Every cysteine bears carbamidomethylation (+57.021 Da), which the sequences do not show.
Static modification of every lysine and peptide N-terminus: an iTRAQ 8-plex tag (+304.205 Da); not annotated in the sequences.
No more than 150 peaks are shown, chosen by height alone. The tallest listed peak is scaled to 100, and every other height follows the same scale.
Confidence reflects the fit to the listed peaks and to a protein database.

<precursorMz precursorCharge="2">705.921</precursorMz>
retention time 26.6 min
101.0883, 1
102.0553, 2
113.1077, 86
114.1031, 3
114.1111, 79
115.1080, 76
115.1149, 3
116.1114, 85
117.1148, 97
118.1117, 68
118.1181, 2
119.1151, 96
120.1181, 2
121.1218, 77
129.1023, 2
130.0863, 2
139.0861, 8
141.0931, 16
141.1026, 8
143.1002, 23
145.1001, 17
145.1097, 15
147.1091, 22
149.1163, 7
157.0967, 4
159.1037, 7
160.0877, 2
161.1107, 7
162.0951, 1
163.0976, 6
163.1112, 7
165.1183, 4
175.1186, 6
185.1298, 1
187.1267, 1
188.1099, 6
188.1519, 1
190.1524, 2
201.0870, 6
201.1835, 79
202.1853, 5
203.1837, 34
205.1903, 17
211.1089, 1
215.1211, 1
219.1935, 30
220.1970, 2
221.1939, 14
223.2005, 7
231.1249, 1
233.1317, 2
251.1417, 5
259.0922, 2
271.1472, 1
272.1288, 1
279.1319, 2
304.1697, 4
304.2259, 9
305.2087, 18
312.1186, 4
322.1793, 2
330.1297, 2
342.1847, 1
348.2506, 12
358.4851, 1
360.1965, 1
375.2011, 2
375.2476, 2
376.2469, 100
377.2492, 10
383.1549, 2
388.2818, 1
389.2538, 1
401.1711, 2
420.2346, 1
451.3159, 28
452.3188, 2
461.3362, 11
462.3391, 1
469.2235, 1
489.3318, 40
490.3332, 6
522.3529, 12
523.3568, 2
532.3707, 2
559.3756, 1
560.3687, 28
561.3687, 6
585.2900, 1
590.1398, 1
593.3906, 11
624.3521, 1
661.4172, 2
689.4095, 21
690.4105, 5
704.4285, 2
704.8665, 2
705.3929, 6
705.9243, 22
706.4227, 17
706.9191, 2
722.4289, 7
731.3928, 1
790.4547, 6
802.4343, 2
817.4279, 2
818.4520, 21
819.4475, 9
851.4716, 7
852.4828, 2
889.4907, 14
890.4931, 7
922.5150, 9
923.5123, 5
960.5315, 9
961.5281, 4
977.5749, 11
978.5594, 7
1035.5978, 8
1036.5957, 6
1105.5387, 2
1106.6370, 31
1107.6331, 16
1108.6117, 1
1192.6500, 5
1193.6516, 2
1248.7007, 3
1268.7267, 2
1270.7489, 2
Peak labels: {"102.0553": "immonium E", "113.1077": "reporter", "114.1031": "reporter", "114.1111": "reporter", "115.1080": "reporter", "115.1149": "reporter", "116.1114": "reporter", "117.1148": "reporter", "118.1117": "reporter", "118.1181": "reporter", "119.1151": "reporter", "120.1181": "reporter", "121.1218": "reporter", "305.2087": "cleaved tag", "312.1186": "AEE-H2O internal", "330.1297": "AEE internal", "348.2506": "a1", "376.2469": "b1", "377.2492": "b1 isotope", "451.3159": "y1", "452.3188": "y1 isotope", "461.3362": "a2", "462.3391": "a2 isotope", "489.3318": "b2", "490.3332": "b2 isotope", "522.3529": "y2", "523.3568": "y2 isotope", "532.3707": "a3", "560.3687": "b3", "561.3687": "b3 isotope", "593.3906": "y3", "661.4172": "a4", "689.4095": "b4", "690.4105": "b4 isotope", "705.9243": "parent++", "706.4227": "parent++ isotope", "706.9191": "parent++ 2nd isotope", "722.4289": "y4", "790.4547": "a5", "818.4520": "b5", "851.4716": "y5", "852.4828": "y5 isotope", "889.4907": "b6", "890.4931": "b6 isotope", "922.5150": "y6", "923.5123": "y6 isotope", "960.5315": "b7", "961.5281": "b7 isotope", "1035.5978": "y7", "1036.5957": "y7 isotope"}
Putative peptide: ALAEEAAK, high, 99%
Chemical formula: C48[13C]14H107N15[15N]2O19 | Monoisotopic mass: 1409.8340 Da | Protein match: Laminin subunit gamma-1 (LAMC1, P11047) | Position in protein: 1347-1354 | Species: Homo sapiens | Observed mass: 1409.827 Da | Order not fixed by the main ion series: none

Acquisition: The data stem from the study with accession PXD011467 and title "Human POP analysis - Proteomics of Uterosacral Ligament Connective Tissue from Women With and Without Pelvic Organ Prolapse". Organism(s): Homo sapiens. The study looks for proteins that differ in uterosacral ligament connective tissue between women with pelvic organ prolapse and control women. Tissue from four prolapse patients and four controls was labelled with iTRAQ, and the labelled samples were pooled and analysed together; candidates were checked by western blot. Recorded for this sample: material: uterosacral ligament connective tissue. Proteolysis was carried out with trypsin. The measurements were made on Q Exactive.